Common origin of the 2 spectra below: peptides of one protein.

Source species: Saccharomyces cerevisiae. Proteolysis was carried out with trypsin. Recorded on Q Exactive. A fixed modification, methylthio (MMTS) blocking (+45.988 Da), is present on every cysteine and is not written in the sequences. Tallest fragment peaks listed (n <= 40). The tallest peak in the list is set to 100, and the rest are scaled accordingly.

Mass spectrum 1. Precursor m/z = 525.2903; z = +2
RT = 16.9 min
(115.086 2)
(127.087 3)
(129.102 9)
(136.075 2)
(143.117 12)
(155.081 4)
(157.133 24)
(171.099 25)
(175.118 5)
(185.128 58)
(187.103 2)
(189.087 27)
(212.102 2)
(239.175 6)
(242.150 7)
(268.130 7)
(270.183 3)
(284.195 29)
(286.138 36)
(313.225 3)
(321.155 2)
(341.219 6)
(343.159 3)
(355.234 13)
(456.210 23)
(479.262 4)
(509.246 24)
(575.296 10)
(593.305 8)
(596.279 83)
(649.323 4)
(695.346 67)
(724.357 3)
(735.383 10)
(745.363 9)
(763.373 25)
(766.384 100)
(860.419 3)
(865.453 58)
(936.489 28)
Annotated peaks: y1 +R (175.118); y5 (509.246); y6 +S (596.279); y7 +V (695.346); y8 +A (766.384); y9 +V (865.453); y10 +A (936.489); b2 +IA (185.128); b3 +V (284.195); b4 +A (355.234); y2-NH3 (321.155); a2 (157.133); int AVA (242.150); int VAV (270.183); int AVAV (341.219); Y immonium (136.075)
Matches:
#1 IAVAVSGGGYR [very high]

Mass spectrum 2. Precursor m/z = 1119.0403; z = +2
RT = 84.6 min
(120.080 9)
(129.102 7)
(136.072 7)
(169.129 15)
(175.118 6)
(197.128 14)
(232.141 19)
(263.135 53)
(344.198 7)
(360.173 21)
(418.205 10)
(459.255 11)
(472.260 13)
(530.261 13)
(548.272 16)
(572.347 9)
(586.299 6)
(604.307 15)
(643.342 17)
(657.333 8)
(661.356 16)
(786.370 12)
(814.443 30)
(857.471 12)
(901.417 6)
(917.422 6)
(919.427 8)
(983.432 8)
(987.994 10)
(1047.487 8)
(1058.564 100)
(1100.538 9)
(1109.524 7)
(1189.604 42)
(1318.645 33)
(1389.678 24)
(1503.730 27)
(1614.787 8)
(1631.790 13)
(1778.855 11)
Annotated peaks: y1 +R (175.118); y2 +G (232.141); y4 +AD (418.205); y6 +SV (604.307); y8 +PI (814.443); y10 +PF (1058.564); y11 +M (1189.604); y12 +E (1318.645); y13 +A (1389.678); y14 +N (1503.730); y15 +Q (1631.790); y16 +F (1778.855); y18^2+ +PV (987.994); b8 (919.427); y6-H2O (586.299); b8-H2O (901.417); int PV (197.128); int FPV (344.198); int PVFQ (472.260); int PVFQNA (657.333); F immonium (120.080)
Matches:
#1 DFPVFQNAEMPFPISVADGR [very high]

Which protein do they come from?
Lysophospholipase 3 (PLB3, Q08108).

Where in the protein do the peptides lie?
IAVAVSGGGYR (105-115), DFPVFQNAEMPFPISVADGR (254-273).

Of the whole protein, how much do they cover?
Out of 686 residues, 31; that is 5%.